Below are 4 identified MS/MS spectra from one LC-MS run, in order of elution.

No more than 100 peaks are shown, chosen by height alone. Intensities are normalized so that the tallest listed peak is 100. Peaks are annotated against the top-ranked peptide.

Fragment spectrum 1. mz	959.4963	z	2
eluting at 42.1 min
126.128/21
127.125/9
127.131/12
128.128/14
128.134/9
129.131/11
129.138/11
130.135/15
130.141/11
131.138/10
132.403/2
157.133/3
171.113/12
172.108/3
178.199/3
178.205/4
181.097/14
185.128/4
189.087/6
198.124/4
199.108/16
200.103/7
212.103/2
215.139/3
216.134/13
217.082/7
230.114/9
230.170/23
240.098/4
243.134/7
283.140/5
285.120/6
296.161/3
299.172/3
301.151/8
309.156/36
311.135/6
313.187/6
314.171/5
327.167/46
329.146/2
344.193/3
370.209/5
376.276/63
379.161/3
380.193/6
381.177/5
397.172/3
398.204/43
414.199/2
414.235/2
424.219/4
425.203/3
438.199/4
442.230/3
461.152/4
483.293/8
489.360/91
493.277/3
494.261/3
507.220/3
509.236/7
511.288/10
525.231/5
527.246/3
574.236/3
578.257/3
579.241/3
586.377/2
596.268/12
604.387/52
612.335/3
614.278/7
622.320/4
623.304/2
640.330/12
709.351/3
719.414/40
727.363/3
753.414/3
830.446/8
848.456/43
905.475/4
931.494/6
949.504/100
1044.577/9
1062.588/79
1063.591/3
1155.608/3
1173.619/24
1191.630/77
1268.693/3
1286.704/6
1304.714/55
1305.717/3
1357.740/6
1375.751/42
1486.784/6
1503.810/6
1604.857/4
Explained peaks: 376.276 is y1 +K[+229.1629], 489.360 is y2 +I, 604.387 is y3 +D, 719.414 is y4 +D, 848.456 is y5 +E, 949.504 is y6 +T, 1062.588 is y7 +L, 1191.630 is y8 +E, 1304.714 is y9 +L, 1375.751 is y10 +A, 1503.810 is y11 +Q, 1604.857 is y12 +T, 217.082 is b2 +SE, 614.278 is b6, 727.363 is b7 +L, 586.377 is y3-H2O, 830.446 is y5-H2O, 931.494 is y6-H2O, 1044.577 is y7-H2O, 1173.619 is y8-H2O, 1286.704 is y9-H2O, 1357.740 is y10-H2O, 1486.784 is y11-NH3, 397.172 is b4-H2O, 525.231 is b5-H2O, 596.268 is b6-H2O, 709.351 is b7-H2O, 189.087 is a2, 157.133 is int(AL-CO), 171.113 is int(PT-CO), 172.108 is int(QA-CO), 181.097 is int(PT-H2O), 185.128 is int(AL), 199.108 is int(PT), 200.103 is int(QA), 212.103 is int(TQ-H2O), 215.139 is int(LT), 230.114 is int(TQ), 243.134 is int(LE), 283.140 is int(TQA-H2O), 296.161 is int(ALE-H2O), 301.151 is int(TQA), 309.156 is int(PTQ-H2O), 313.187 is int(QAL), 314.171 is int(ALE), 327.167 is int(PTQ), 398.204 is int(PTQA), 414.235 is int(TQAL), 442.230 is int(QALE), 461.152 is int(TEDD), 511.288 is int(PTQAL), 640.330 is int(PTQALE), 230.170 is tag ion, 126.128 is tag reporter, 127.125 is tag reporter, 127.131 is tag reporter, 128.128 is tag reporter, 128.134 is tag reporter, 129.131 is tag reporter, 129.138 is tag reporter, 130.135 is tag reporter, 130.141 is tag reporter, 131.138 is tag reporter, 1063.591 is y7 13C, 1305.717 is y9 13C
Ranking:
  SEPTQALELTEDDIK[+229.1629], very strong, 99%
Chemical formula: C79[13C]4H137N18[15N]O32

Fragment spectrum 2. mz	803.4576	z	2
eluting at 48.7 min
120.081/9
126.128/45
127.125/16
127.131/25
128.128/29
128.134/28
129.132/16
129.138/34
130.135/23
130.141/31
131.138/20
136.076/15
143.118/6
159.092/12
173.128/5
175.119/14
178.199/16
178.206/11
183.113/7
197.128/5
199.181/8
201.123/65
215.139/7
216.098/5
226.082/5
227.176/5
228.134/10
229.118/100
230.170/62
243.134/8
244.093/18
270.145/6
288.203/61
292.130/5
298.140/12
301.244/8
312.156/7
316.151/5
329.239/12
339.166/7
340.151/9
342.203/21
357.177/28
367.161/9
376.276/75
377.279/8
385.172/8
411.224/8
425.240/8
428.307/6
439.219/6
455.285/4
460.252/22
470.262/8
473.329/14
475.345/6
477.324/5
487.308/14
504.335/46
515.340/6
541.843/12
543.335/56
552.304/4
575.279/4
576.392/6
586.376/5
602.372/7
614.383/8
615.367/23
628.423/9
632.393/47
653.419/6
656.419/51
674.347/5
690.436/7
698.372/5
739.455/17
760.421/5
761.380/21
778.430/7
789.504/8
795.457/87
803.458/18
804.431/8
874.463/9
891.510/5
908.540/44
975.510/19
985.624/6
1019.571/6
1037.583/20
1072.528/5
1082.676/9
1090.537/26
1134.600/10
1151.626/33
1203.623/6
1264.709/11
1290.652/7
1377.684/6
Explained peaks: 376.276 is y1 +K[+229.1629], 504.335 is y2 +Q, 632.393 is y3 +Q, 795.457 is y4 +Y, 908.540 is y5 +L, 1037.583 is y6 +E, 1151.626 is y7 +N, 1264.709 is y8 +L, 229.118 is b2 +VE, 342.203 is b3 +I, 455.285 is b4 +L, 698.372 is b6 +NE, 487.308 is y2-NH3, 614.383 is y3-H2O, 615.367 is y3-NH3, 778.430 is y4-NH3, 891.510 is y5-NH3, 1019.571 is y6-H2O, 1134.600 is y7-NH3, 552.304 is b5-NH3, 201.123 is a2, 803.458 is p^2+, 199.181 is int(IL-CO), 215.139 is int(EI-CO), 216.098 is int(NE-CO), 226.082 is int(NE-H2O), 227.176 is int(IL), 228.134 is int(LN), 243.134 is int(EI), 244.093 is int(NE), 292.130 is int(YQ), 339.166 is int(LNE-H2O), 357.177 is int(LNE), 470.262 is int(EILN), 136.076 is Imm-Y, 230.170 is tag ion, 126.128 is tag reporter, 127.125 is tag reporter, 127.131 is tag reporter, 128.128 is tag reporter, 128.134 is tag reporter, 129.132 is tag reporter, 129.138 is tag reporter, 130.135 is tag reporter, 130.141 is tag reporter, 131.138 is tag reporter, 377.279 is y1 13C
Ranking:
  VEILNELYQQK[+229.1629], very strong, 99%
Chemical formula: C70[13C]4H121N16[15N]O22

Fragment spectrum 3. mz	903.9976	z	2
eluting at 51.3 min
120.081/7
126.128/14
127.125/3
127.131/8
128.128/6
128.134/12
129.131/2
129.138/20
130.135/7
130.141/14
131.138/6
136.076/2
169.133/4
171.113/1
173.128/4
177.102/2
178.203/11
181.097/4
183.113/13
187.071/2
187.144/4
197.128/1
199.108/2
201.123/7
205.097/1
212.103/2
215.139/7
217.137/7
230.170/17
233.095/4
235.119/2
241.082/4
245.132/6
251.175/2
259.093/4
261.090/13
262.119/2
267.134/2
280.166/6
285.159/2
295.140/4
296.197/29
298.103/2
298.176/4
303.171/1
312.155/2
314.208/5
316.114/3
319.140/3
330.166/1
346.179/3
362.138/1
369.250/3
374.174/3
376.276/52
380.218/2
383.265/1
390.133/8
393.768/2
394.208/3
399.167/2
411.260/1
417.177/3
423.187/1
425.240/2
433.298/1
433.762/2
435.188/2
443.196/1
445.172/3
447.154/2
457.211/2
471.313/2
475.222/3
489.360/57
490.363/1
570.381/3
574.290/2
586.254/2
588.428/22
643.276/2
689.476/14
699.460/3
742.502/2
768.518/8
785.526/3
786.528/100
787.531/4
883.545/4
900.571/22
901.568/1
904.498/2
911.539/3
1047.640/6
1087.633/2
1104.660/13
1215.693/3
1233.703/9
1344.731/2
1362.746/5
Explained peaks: 376.276 is y1 +K[+229.1629], 489.360 is y2 +I, 588.428 is y3 +V, 689.476 is y4 +T, 786.528 is y5 +P, 900.571 is y6 +N, 1047.640 is y7 +F, 1104.660 is y8 +G, 1233.703 is y9 +E, 1362.746 is y10 +E, 201.123 is b2 +VT, 314.208 is b3 +L, 574.290 is b5 +ME, 768.518 is y5-H2O, 883.545 is y6-NH3, 1087.633 is y8-NH3, 1215.693 is y9-H2O, 1344.731 is y10-H2O, 183.113 is b2-H2O, 296.197 is b3-H2O, 173.128 is a2, 171.113 is int(PT-CO), 177.102 is int(GF-CO), 181.097 is int(PT-H2O), 187.071 is int(EG), 187.144 is int(TL-CO), 197.128 is int(TL-H2O), 199.108 is int(PT), 205.097 is int(GF), 212.103 is int(NP), 215.139 is int(TL), 217.137 is int(LM-CO), 233.095 is int(ME-CO), 241.082 is int(EE-H2O), 245.132 is int(LM), 259.093 is int(EE), 261.090 is int(ME), 262.119 is int(FN), 280.166 is int(PTV-H2O), 298.103 is int(EEG-H2O), 298.176 is int(PTV), 316.114 is int(EEG), 319.140 is int(GFN), 346.179 is int(TLM), 374.174 is int(LME), 390.133 is int(MEE), 411.260 is int(PTVI), 447.154 is int(MEEG), 475.222 is int(TLME), 120.081 is Imm-F, 230.170 is tag ion, 126.128 is tag reporter, 127.125 is tag reporter, 127.131 is tag reporter, 128.128 is tag reporter, 128.134 is tag reporter, 129.131 is tag reporter, 129.138 is tag reporter, 130.135 is tag reporter, 130.141 is tag reporter, 131.138 is tag reporter, 490.363 is y2 13C, 787.531 is y5 13C, 901.568 is y6 13C
Ranking:
  VTLMEEGFNPTVIK[+229.1629], very strong, 99%
Chemical formula: C79[13C]4H136N17[15N]O24S

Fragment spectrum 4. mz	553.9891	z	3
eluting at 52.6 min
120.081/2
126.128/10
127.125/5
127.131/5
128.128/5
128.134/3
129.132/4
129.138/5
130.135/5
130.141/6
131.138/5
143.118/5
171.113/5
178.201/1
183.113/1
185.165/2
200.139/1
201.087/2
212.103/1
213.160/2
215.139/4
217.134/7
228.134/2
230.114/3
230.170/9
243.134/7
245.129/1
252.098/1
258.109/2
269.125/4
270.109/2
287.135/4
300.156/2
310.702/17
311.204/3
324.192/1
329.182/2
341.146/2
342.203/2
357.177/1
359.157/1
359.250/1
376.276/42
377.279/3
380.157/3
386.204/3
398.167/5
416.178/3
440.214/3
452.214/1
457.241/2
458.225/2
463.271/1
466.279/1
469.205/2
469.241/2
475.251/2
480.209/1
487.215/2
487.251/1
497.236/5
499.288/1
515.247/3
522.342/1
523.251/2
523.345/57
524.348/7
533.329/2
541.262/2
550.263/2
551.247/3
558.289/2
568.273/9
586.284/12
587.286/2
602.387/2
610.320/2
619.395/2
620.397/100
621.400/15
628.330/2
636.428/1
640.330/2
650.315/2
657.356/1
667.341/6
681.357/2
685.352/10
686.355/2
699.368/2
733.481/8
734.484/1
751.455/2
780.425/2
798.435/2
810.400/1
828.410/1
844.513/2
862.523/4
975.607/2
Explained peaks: 376.276 is y1 +K[+229.1629], 523.345 is y2 +F, 620.397 is y3 +P, 310.702 is y3^2+, 733.481 is y4 +L, 862.523 is y5 +E, 975.607 is y6 +L, 171.113 is b2 +VA, 300.156 is b3 +E, 357.177 is b4 +G, 458.225 is b5 +T, 586.284 is b6 +Q, 685.352 is b7 +V, 798.435 is b8 +L, 359.250 is y1-NH3, 602.387 is y3-H2O, 844.513 is y5-H2O, 440.214 is b5-H2O, 568.273 is b6-H2O, 667.341 is b7-H2O, 780.425 is b8-H2O, 143.118 is a2, 329.182 is a4, 558.289 is a6, 657.356 is a7, 185.165 is int(VL-CO), 200.139 is int(QV-CO), 201.087 is int(AE), 212.103 is int(TQ-H2O), 213.160 is int(VL), 215.139 is int(LE-CO), 217.134 is int(PF-CO), 228.134 is int(QV), 230.114 is int(TQ), 243.134 is int(LE), 245.129 is int(PF), 258.109 is int(AEG), 269.125 is int(GTQ-H2O), 287.135 is int(GTQ), 324.192 is int(VLE-H2O), 342.203 is int(VLE), 359.157 is int(AEGT), 386.204 is int(GTQV), 416.178 is int(EGTQ), 120.081 is Imm-F, 230.170 is tag ion, 126.128 is tag reporter, 127.125 is tag reporter, 127.131 is tag reporter, 128.128 is tag reporter, 128.134 is tag reporter, 129.132 is tag reporter, 129.138 is tag reporter, 130.135 is tag reporter, 130.141 is tag reporter, 131.138 is tag reporter, 311.204 is y3^2+ 13C, 377.279 is y1 13C, 524.348 is y2 13C, 587.286 is b6 13C, 621.400 is y3 13C, 686.355 is b7 13C, 734.484 is y4 13C
Ranking:
  VAEGTQVLELPFK[+229.1629], very strong, 99%
Chemical formula: C74[13C]4H127N16[15N]O22

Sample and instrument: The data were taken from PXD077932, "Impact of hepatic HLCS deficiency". Sample organism: Mus musculus. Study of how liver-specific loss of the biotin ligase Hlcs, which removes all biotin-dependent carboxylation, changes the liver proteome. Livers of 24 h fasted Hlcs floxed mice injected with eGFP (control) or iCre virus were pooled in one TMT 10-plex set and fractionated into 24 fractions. Sample details: run type: fraction series; material: liver; genotype: Hlcs floxed; time: 24 h fasted; tmt mix: eGFP-injected control and iCre-injected Hlcs liver knockout; fraction: 1. The proteins had been digested by trypsin. Instrument = Orbitrap Fusion Lumos; fragmentation = HCD.